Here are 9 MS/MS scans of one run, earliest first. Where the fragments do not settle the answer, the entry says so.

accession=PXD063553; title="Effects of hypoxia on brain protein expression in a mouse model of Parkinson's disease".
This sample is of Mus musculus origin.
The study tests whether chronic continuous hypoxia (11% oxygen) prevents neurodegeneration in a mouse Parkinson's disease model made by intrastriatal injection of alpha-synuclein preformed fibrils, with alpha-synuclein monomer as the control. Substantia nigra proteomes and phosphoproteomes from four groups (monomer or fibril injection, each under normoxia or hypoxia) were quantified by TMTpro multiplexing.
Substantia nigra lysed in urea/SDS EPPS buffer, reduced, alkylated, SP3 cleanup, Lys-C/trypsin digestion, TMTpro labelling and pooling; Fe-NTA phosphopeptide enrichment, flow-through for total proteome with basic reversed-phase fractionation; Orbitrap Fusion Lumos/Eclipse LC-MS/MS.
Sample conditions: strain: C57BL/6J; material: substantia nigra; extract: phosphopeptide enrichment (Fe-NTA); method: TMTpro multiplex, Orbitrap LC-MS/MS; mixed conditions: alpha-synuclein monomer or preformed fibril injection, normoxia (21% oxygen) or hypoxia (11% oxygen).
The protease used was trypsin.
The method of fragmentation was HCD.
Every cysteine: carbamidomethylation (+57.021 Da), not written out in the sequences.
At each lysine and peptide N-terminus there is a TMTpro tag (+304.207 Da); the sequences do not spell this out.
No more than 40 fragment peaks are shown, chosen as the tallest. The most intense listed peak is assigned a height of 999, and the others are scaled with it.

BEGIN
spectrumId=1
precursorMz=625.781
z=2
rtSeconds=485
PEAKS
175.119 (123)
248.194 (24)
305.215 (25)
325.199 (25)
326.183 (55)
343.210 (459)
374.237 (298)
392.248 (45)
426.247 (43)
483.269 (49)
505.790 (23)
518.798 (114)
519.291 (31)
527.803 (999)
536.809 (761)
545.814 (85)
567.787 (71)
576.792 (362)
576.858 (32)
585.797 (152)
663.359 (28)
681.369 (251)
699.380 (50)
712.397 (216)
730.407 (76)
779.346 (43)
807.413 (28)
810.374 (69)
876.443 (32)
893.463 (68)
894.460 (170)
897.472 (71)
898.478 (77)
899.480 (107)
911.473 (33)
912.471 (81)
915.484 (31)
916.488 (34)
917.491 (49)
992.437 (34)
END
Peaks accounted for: 343.210: y3; 576.792: parent-H3PO4++; 681.369: y7-H3PO4; 175.119: y1; 810.374: b5-H3PO4; 326.183: y3-NH3; 483.269: y5-H3PO4; 779.346: y7; 426.247: y4-H3PO4; 325.199: y3-H2O; 305.215: whole tag
Top hit: S[Phospho]PTGT[Phospho]PAR - 99%
Molecular formula: C40[13C]7H82N12[15N]2O21P2 | Calculated mass: 1249.5430 Da | Stretches of unproven order: P2-T5, P6-A7

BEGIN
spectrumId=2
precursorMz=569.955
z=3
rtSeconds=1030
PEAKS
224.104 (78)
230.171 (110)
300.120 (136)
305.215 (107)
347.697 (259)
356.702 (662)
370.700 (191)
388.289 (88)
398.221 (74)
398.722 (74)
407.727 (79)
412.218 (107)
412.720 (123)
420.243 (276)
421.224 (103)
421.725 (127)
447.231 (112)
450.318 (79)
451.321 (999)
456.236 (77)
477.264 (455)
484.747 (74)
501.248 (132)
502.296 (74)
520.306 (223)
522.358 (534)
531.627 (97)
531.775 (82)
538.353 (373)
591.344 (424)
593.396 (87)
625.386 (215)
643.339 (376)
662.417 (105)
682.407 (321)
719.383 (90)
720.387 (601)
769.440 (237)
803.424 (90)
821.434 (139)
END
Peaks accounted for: 451.321: y1; 477.264: b2; 643.339: b4-H3PO4; 538.353: y2; 682.407: y4; 420.243: b1; 769.440: y5; 625.386: y3; 305.215: whole tag
Top hit: DGPS[Phospho]PTSGSSK - 98%
Molecular formula: C56[13C]14H117N14[15N]4O28P | Calculated mass: 1706.8373 Da | Stretches of unproven order: P3-T6

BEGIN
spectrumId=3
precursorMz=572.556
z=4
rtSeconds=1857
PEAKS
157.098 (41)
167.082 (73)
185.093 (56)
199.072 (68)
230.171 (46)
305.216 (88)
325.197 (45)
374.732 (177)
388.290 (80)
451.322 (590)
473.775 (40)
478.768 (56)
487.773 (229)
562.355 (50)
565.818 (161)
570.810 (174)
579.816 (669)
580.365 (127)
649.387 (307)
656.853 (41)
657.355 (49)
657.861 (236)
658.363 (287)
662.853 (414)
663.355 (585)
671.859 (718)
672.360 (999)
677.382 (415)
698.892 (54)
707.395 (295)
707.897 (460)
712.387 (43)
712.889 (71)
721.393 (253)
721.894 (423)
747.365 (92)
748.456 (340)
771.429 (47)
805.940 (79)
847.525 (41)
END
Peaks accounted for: 672.360: b12++ 13C; 671.859: b12++; 579.816: b10++; 451.322: y1; 663.355: b12-H2O++ 13C; 721.894: b13++ 13C; 662.853: b12-H2O++; 748.456: y4-H3PO4; 649.387: y3-H3PO4; 721.393: b13++; 487.773: b8++; 374.732: y4-H3PO4++; 570.810: b10-H2O++; 580.365: y2; 747.365: y3; 305.216: whole tag; 167.082: PS-H2O internal; 712.889: b13-H2O++ 13C; 185.093: PS internal; 478.768: b8-H2O++; 562.355: y2-H2O; 325.197: y3-H3PO4++; 712.387: b13-H2O++; 847.525: y5-H3PO4; 157.098: PS-CO internal
Top hit: AGGGRPSSPSPSVVS[Phospho]EK - 90%
Molecular formula: C82[13C]14H162N23[15N]4O34P | Calculated mass: 2286.1866 Da | Stretches of unproven order: A1-S8, P9-S10, P11-S12

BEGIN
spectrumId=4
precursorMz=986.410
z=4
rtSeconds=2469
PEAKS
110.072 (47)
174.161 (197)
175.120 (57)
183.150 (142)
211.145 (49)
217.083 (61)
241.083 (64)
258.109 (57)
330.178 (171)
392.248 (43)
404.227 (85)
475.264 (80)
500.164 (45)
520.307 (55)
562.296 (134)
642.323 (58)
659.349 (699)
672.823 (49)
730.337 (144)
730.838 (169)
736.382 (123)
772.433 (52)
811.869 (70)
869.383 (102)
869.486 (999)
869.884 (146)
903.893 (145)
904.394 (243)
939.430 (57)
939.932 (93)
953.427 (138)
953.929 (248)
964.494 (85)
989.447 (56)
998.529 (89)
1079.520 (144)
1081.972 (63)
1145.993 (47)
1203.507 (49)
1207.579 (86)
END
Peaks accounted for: 869.486: y9; 659.349: y7; 953.929: b14-H3PO4++ 13C; 904.394: b13-H3PO4++ 13C; 330.178: y7++; 730.838: b10++ 13C; 869.884: b12++ 13C; 903.893: b13-H3PO4++; 1079.520: b7; 730.337: b10++; 183.150: PL-CO internal; 953.427: b14-H3PO4++; 562.296: y6; 736.382: b4; 869.383: b12++; 998.529: y10; 1207.579: b8; 964.494: b6; 404.227: y4; 475.264: y5; 811.869: b11++; 217.083: SE internal; 642.323: y7-NH3; 258.109: QE internal; 175.120: y1; 520.307: b2; 772.433: y8; 211.145: PL internal; 672.823: b9++; 110.072: Imm-H; 392.248: b1
Top hit: SQSELDDQHDYDS[Phospho]VAS[Phospho]DEDTDQEPLPSAGATR - 60%; alternatively SQSELDDQHDYDS[Phospho]VASDEDT[Phospho]DQEPLPSAGATR - 35%
The site of the modification is ambiguous.

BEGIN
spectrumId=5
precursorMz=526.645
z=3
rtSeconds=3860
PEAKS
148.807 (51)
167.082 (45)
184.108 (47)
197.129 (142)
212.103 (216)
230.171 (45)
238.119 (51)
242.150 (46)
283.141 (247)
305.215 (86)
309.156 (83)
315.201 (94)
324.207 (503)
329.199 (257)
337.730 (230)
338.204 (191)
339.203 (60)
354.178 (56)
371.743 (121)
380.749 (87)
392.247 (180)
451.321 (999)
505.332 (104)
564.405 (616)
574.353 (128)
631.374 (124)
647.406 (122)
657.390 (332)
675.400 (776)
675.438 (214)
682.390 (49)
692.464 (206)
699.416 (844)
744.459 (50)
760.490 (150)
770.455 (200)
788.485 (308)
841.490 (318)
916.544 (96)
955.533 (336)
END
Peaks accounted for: 451.321: y1; 675.400: b4-H3PO4; 564.405: y2; 788.485: b5-H3PO4; 675.438: y3-NH3; 692.464: y3; 392.247: b1; 574.353: b3-H3PO4; 505.332: b2; 916.544: b6-H3PO4; 305.215: whole tag; 242.150: IQ internal
Top hit: SIS[Phospho]TIQLK - 90%; alternatively SIST[Phospho]IQLK - 10%
The site of the modification is ambiguous.
Molecular formula: C55[13C]14H123N12[15N]4O22P | Calculated mass: 1576.9087 Da | Stretches of unproven order: S3-I5

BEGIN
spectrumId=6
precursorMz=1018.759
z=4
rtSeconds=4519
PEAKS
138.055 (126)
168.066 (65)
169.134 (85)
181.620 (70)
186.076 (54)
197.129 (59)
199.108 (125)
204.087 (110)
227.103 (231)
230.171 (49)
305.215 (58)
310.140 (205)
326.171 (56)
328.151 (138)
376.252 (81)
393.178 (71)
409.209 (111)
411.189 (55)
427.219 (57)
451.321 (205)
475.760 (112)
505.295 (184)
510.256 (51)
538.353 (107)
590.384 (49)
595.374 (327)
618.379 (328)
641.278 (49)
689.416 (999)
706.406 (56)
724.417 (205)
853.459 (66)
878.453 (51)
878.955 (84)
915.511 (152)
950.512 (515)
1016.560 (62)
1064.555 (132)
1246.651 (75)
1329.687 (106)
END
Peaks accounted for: 689.416: b4; 950.512: y6; 618.379: b3; 595.374: y3; 227.103: PE internal; 451.321: y1; 724.417: y4; 310.140: PET-H2O internal; 505.295: b2; 915.511: b6; 328.151: PET internal; 1064.555: y7; 199.108: TP internal; 475.760: y6++; 538.353: y2; 1329.687: b10-H3PO4; 169.134: PV-CO internal; 376.252: b1; 1246.651: b9; 853.459: y5; 1016.560: b7; 197.129: PV internal; 305.215: whole tag; 427.219: PVET internal; 706.406: y4-H2O; 326.171: PVE internal; 590.384: a3
Top hit: AELAPETTET[Phospho]PVETPETVQATDLSLNPEEGSK - 60%; alternatively AELAPETTETPVET[Phospho]PETVQATDLSLNPEEGSK - 20%
The site of the modification is ambiguous.

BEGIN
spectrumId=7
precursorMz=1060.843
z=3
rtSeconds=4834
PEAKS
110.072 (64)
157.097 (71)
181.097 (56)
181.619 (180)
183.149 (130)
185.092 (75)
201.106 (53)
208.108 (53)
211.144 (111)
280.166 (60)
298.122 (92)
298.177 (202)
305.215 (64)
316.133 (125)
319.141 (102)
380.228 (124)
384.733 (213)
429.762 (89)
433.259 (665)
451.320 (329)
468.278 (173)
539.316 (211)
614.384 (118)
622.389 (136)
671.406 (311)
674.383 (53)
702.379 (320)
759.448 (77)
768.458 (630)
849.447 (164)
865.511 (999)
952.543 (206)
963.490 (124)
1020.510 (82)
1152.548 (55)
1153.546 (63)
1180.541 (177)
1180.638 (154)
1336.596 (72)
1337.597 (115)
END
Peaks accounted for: 865.511: y5; 433.259: y5++; 768.458: y4; 451.320: y1; 702.379: b3; 671.406: y3; 384.733: y4++; 539.316: b2; 952.543: y6; 298.177: PLS internal; 1180.541: b7; 468.278: b1; 849.447: b4; 1180.638: y8; 183.149: PL-CO internal; 316.133: SPM internal; 963.490: b5; 614.384: y2; 1337.597: b9-H3PO4 13C; 211.144: PL internal; 319.141: FNG internal; 298.122: SPM-H2O internal; 1020.510: b6; 185.092: SP internal; 1336.596: b9-H3PO4; 157.097: SP-CO internal; 305.215: whole tag; 1153.546: a7 13C; 280.166: PLS-H2O internal; 1152.548: a7; 674.383: a3
Top hit: YAYFNGCSS[Phospho]PTAPLSPMSPPGYK - 45%; alternatively YAYFNGCSSPTAPLS[Phospho]PMSPPGYK - 40%; alternatively YAYFNGCS[Phospho]SPTAPLSPMSPPGYK - 10%
The site of the modification is ambiguous.

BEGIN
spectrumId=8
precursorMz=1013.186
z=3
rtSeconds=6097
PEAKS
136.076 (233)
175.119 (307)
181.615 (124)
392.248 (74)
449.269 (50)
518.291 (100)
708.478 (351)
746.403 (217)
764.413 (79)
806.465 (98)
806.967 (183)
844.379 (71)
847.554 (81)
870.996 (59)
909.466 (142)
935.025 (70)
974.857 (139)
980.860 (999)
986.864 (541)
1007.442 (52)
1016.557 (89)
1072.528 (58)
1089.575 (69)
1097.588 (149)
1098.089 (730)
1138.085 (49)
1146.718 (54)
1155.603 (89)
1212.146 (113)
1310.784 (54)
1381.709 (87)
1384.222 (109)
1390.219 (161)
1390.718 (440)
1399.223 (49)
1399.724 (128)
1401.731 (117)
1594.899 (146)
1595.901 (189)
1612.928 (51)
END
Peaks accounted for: 708.478: y6; 175.119: y1; 136.076: Imm-Y; 746.403: b5-H3PO4; 1595.901: y13-NH3 13C; 806.967: y13++ 13C; 1097.588: y17++; 1594.899: y13-NH3; 909.466: b6-H3PO4; 518.291: b3-H3PO4; 806.465: y13++; 847.554: y7-NH3; 392.248: b1; 844.379: b5; 1072.528: b7-H3PO4; 1146.718: y9-NH3; 1007.442: b6; 449.269: b2
Top hit: SGS[Phospho]LDYYQQPGMYWIRPPLLIR - 90%
Molecular formula: C132[13C]7H211N32[15N]2O38PS | Calculated mass: 3036.5257 Da | Stretches of unproven order: S3-D5, Y7-Q9, P10-R16, P17-I21

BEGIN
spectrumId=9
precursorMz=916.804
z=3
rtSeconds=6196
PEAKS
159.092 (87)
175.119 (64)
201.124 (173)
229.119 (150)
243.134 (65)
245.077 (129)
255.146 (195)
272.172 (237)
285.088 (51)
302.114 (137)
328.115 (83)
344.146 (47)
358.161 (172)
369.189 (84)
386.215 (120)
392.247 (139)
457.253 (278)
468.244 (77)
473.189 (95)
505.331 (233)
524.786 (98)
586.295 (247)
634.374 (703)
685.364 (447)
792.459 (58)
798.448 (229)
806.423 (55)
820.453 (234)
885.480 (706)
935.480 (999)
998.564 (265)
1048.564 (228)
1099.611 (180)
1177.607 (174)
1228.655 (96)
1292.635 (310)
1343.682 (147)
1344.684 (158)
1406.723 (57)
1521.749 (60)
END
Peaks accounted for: 935.480: b5; 885.480: y8; 634.374: b3; 685.364: y6; 1292.635: b8; 457.253: y4; 998.564: y9; 586.295: y5; 272.172: y2; 820.453: b4; 505.331: b2; 798.448: y7; 1048.564: b6; 255.146: y2-NH3; 1099.611: y10; 1177.607: b7; 201.124: IS internal; 358.161: DLE internal; 1344.684: y12 13C; 229.119: DL internal; 1343.682: y12; 392.247: b1; 302.114: WD internal; 245.077: ED internal; 386.215: y3; 1228.655: y11; 473.189: DLED internal; 159.092: Imm-W; 369.189: y3-NH3; 243.134: IE internal; 175.119: y1; 792.459: a4; 344.146: DLD internal
Top hit: SIEWDLEDLDETISIVEANPR - 99%
Molecular formula: C114[13C]7H191N27[15N]2O43 | Calculated mass: 2747.3826 Da | Stretches of unproven order: none